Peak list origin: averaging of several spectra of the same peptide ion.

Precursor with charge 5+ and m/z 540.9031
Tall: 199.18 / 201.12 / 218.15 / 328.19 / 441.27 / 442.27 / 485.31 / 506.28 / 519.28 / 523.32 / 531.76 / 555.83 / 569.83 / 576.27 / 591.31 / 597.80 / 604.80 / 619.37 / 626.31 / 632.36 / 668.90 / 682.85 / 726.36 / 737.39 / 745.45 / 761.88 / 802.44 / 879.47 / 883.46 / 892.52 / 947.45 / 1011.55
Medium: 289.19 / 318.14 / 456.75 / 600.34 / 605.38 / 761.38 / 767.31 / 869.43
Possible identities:
- ILKGNDDRLLVVIGPC(cam)SIHDPVAAK: 0.90
Elemental formula: C119H202N34O35S
Calculated mass: 2699.4793 Da
Interpreted peaks: 199.18: a2; 201.12: y2-NH3; 218.15: y2; 289.19: y3; 456.75: b8^2; 485.31: y5; 569.83: b10^2; 597.80: y11^2; 600.34: y6; 619.37: b11^2; 626.31: y12^2; 668.90: b12^2; 682.85: y13^2; 737.39: y7; 745.45: b14-NH3^2

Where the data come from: Sample source (organism): Escherichia coli. Method used for fragmentation: HCD.